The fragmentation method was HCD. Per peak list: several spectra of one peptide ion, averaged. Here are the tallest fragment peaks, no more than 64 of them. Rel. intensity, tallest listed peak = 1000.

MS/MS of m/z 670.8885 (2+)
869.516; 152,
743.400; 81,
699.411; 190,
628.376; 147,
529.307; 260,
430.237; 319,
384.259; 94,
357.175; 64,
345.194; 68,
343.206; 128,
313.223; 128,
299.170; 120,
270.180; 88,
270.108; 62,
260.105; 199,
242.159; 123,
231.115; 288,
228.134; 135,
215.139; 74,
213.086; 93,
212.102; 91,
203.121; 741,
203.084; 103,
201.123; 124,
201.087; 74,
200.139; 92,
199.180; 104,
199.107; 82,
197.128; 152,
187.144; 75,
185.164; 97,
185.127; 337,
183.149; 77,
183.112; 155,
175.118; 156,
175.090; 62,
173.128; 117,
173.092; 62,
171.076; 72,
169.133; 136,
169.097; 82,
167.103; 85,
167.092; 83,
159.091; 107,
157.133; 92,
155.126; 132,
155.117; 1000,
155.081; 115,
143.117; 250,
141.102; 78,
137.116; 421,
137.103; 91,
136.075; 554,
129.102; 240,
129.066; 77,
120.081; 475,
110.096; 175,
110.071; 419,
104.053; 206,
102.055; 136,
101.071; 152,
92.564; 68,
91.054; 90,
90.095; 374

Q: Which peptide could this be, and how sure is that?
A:
* VMAGLGIAVVSTSK(+8)	99%

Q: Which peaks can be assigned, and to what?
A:
- imm. M, 104.053
- y1-H2O, 137.116
- y1, 155.126
- a2, 203.121
- int GLG, 228.134
- b2, 231.115
- y2, 242.159
- int MAG, 260.105
- int AVV, 270.180
- int AGLG, 299.170
- y3, 343.206
- y4, 430.237
- y5, 529.307
- y6, 628.376
- y7, 699.411
- y9, 869.516

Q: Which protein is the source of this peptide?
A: Small ribosomal subunit protein uS8 (rpsH, P0A7W7), residues 95 to 108.

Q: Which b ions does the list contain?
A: b2.

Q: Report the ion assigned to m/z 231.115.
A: mz=231.115; ion=b2; description=the first 2 residues (VM), charge 1+